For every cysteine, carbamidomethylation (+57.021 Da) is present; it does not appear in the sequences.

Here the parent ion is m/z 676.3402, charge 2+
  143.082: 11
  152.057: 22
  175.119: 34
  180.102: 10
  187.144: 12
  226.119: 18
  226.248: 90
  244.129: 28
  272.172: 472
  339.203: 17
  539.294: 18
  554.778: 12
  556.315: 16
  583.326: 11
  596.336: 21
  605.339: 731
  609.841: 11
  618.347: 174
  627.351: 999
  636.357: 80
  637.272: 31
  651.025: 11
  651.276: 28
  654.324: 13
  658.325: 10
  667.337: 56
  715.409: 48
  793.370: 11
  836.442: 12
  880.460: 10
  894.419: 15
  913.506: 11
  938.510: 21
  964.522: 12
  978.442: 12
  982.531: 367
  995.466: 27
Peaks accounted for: 175.119 = y1+; 272.172 = y2+; 637.272 = y5+; 793.370 = y6+; 894.419 = y7+; 995.466 = y8+; 554.778 = y9++; 143.082 = b2+; 244.129 = b3+; 715.409 = b7+; 913.506 = b9+; 539.294 = y5-H3PO4+; 978.442 = y8-NH3+; 556.315 = y10-H3PO4++; 226.119 = b3-H2O+; 339.203 = b4-H2O+; 982.531 = b10-H3PO4+; 627.351 = parent-H3PO4++; 667.337 = parent-H2O++
Candidate: AATITTRPTS(ph)PR
Probability: 99%
PTMs: phosphorylation on S10; Molecular formula: C53H95N18O21P; Monoisotopic mass: 1350.6657 Da; Precursor mass error: +0.1 ppm; Intensity explained: 63%; Bonds covered: 9 of 11; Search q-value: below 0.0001

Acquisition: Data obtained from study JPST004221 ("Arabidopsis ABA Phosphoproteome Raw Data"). The sample material stems from Arabidopsis thaliana. Conditions of this sample: strain: Col-0; genotype: wild type; material: root; treatment: abscisic acid (ABA); dose: 50 µM; time: 0 min; extract: phosphopeptide enrichment (HAMMOC). Protease used: trypsin. Measured on Q Exactive (HCD).